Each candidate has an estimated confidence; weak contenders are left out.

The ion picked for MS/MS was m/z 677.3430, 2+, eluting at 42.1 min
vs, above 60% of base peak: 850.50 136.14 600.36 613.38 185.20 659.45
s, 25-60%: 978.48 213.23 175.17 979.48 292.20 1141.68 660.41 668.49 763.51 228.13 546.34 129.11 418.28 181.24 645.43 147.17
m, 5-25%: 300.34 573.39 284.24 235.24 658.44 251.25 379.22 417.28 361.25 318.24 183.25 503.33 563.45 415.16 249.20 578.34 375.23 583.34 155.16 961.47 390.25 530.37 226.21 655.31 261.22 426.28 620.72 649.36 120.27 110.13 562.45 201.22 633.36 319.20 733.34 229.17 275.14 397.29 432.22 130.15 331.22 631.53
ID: VLYQSYPQAER (prob. 0.99)
Chemical formula: C61H92N16O19; Theoretical neutral mass: 1352.6725 Da; Explained intensity: 39%; Backbone bonds with an ion: 8 of 10; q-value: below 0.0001; Neutral mass: 1352.671 Da; Residues whose order the peaks leave open: V1-L2, A9-E10
Fragment ions:
m/z 136.14: Imm-Y
m/z 175.17: y1
m/z 185.20: a2
m/z 213.23: b2
m/z 375.23: y3
m/z 503.33: y4
m/z 573.39: b5-H2O
m/z 583.34: y5-NH3
m/z 600.36: y5
m/z 668.49: parent-H2O^2
m/z 763.51: y6
m/z 850.50: y7
m/z 961.47: y8-NH3 or b8-H2O
m/z 978.48: y8
m/z 1141.68: y9

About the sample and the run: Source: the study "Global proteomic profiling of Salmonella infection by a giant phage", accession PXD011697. Experimental condition: organism: Salmonella enterica serovar Typhimurium; material: cells; medium: M9CA medium with glucose. The digestion used trypsin. Instrument for these spectra: Orbitrap Fusion Lumos. Fragment masses are of low resolution, good to about 0.5 m/z.